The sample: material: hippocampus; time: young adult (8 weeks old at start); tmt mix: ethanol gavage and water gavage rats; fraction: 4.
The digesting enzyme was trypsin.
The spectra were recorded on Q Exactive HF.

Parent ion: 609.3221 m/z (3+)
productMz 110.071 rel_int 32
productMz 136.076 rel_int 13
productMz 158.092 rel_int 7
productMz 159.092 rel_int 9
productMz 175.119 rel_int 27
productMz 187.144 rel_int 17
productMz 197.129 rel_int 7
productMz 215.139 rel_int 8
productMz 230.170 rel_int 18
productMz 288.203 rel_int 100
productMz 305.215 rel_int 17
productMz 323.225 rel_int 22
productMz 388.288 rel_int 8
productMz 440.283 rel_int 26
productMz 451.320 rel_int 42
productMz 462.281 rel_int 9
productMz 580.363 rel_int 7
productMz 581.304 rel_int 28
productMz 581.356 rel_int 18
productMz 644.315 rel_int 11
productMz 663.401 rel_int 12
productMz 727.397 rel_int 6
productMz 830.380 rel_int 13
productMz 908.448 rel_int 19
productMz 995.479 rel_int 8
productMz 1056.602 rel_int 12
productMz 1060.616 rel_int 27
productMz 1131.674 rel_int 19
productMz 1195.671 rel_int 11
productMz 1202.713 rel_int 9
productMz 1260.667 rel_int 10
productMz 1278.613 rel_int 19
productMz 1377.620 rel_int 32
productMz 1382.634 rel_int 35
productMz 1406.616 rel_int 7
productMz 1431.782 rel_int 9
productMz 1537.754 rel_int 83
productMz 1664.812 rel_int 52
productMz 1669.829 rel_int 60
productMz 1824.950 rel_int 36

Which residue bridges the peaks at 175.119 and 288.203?
The gap equals 113.084 and corresponds to leucine or isoleucine (L/I), which has a residue mass of 113.084.

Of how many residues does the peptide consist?
Peptide length = 13 residues.

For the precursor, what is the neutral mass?
1824.944 Da. Working: subtract the proton mass 1.00728 from the m/z, then multiply by 3.

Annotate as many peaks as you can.
136.076 → Y immonium
158.092 → y1-NH3
159.092 → W immonium
175.119 → y1
288.203 → y2
305.215 → tag ion
908.448 → y8
995.479 → y9
1260.667 → b9
1278.613 → y11

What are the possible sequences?
- [TMTpro]-SRPWSPSASYDLR 99%

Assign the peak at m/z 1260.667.
That peak, m/z 1260.667, is b9: the first 9 residues (SRPWSPSAS), charge 1+.

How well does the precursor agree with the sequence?
The calculated m/z comes out at 609.3221, for an error of +0.1 ppm.

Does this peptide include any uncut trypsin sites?
There are none.

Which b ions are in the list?
b9.